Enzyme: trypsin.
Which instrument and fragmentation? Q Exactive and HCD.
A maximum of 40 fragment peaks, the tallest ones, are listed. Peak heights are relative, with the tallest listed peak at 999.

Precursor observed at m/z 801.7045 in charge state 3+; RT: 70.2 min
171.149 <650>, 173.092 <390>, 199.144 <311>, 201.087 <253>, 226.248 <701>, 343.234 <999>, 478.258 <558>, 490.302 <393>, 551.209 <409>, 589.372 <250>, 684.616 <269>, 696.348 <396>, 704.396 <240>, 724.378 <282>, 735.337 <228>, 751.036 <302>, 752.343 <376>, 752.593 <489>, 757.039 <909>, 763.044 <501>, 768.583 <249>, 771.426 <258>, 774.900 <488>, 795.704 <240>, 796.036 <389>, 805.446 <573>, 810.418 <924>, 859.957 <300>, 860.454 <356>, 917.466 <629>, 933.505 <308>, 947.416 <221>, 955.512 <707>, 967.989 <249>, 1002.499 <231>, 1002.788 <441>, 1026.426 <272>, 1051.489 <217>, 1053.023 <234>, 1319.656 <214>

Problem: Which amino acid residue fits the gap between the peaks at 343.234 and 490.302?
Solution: The gap equals 147.068 and corresponds to phenylalanine (F), which has a residue mass of 147.068.

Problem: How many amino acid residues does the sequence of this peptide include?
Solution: Length: 21 residues.

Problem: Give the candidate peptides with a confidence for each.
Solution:
- EATS(+79.97)TDVATKEEQQTDVFPVK [fairly confident]

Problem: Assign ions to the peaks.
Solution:
173.092 a2
201.087 b2
343.234 y3
490.302 y4
589.372 y5
704.396 y6
724.378 y12(2+)
774.900 y13(2+)
795.704 prec-18(3+)
796.036 prec-17(3+)
805.446 y7
810.418 y14(2+)
859.957 y15(2+)
860.454 y15(2+) M+1
917.466 y16(2+)
933.505 y8
967.989 y17(2+)
1002.499 y18-98(2+)
1051.489 y18(2+)
1053.023 y19-98(2+)
1319.656 y11